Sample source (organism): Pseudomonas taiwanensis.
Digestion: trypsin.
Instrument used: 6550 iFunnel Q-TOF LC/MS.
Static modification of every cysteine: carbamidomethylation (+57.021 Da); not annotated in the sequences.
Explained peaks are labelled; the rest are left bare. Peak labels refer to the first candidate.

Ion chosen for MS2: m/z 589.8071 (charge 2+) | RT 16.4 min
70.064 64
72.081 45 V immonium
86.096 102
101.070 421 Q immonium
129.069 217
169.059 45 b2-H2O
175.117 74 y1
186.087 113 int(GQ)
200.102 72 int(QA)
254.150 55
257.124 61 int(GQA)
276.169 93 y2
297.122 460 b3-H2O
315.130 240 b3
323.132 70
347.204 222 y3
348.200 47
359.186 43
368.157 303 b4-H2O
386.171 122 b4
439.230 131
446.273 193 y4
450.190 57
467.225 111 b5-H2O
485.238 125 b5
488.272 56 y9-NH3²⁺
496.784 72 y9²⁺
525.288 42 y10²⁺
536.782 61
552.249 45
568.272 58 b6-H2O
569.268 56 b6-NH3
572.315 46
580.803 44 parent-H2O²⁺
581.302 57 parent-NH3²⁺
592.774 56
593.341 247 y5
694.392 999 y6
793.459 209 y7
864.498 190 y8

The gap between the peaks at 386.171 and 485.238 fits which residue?
The gap amounts to 99.067; the matching residue is valine (V) at residue mass 99.068.

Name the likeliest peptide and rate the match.
EGQAVTFVATR, 0.99